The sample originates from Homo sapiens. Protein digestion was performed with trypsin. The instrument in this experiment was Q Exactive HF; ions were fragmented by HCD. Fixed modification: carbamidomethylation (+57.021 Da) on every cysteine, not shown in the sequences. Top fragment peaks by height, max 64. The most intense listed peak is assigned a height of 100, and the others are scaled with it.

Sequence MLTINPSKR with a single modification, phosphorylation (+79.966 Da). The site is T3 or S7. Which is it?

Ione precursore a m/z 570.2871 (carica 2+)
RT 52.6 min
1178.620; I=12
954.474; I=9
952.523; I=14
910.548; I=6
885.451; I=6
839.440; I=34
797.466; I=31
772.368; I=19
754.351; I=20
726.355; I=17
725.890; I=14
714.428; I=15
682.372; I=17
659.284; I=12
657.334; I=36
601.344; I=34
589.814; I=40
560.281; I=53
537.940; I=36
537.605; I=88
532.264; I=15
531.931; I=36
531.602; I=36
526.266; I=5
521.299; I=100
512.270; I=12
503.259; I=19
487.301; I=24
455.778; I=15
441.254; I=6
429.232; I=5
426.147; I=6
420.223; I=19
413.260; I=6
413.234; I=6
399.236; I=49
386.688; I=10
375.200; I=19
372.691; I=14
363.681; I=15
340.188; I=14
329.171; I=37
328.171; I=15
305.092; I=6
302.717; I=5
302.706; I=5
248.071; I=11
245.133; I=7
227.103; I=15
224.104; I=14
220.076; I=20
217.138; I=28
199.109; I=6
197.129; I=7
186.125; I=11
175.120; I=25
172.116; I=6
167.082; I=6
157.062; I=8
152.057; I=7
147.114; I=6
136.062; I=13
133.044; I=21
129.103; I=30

Evidence: y4 at 487.301, y5 at 601.344 and y6 at 714.428. Fits T3. Does not fit S7. Result: site T3, MLT(ph)INPSKR.

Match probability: 0.99
Fragment matches: 521.299 -> p-H3PO4++ | 399.236 -> y7-H3PO4++ | 601.344 -> y5 | 797.466 -> y7-H3PO4 | 217.138 -> a2 | 175.120 -> y1 | 487.301 -> y4 | 714.428 -> y6 | 328.171 -> b3-H3PO4 | 455.778 -> y8-H3PO4++ | 245.133 -> b2 | 426.147 -> b3 | 910.548 -> y8-H3PO4 | 441.254 -> b4-H3PO4